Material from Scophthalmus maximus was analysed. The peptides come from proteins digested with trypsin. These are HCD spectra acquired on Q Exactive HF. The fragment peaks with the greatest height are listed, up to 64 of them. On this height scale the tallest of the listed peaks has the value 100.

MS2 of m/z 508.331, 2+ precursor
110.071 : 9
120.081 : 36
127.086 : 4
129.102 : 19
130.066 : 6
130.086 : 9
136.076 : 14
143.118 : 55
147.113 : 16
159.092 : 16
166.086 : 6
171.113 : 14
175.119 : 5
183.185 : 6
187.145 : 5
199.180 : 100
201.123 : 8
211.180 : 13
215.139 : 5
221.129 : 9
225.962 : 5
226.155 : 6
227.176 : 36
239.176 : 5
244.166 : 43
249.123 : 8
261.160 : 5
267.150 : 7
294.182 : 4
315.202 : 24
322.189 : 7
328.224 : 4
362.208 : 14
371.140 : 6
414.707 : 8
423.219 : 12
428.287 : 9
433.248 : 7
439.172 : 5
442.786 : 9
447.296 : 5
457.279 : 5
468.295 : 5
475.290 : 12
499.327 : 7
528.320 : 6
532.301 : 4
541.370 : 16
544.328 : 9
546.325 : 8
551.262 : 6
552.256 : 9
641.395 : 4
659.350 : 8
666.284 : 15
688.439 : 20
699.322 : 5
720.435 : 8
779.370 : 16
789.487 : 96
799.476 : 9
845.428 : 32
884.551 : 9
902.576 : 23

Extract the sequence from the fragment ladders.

From precursor m/z 508.331 and charge 2+, the neutral mass comes to 1014.647 Da.

The y series goes from the C-terminus, and its starting value is water plus a proton (19.018):
y1 147.113: +128.095 = K
y2 244.166: +97.053 = P
y3 315.202: +71.036 = A
y4 428.287: +113.085 = L/I
y5 541.370: +113.083 = L/I
y6 688.439: +147.069 = F
y7 789.487: +101.048 = T
y8 902.576: +113.089 = L/I
Interval from the last y ion to the full peptide (MH+): 113.08 = L/I

Stepping through the b ions from the N-terminus, beginning from a proton (1.007):
b2 227.176: +226.169 = possibly L/I + L/I
b3 328.224: +101.048 = T
b4 475.290: +147.066 = F

Spectrum assigned to ILTFLIAPK (calc. 1014.648 Da). The masses do not tell L from I, so that choice is not read from the ladders.

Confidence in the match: secure, 99%
Ion assignments:
  147.113 y1
  244.166 y2
  315.202 y3
  428.287 y4
  541.370 y5
  688.439 y6
  789.487 y7
  902.576 y8
  227.176 b2
  328.224 b3
  475.290 b4
  129.102 y1-H2O
  130.086 y1-NH3
  226.155 y2-H2O
  442.786 y8-H2O++
  457.279 b4-H2O
  199.180 a2
  447.296 a4
  499.327 precursor-H2O++
  187.145 internal LT-CO
  215.139 internal LT
  221.129 internal TF-CO
  249.123 internal TF
  261.160 internal FL
  362.208 internal LTF
  120.081 immonium F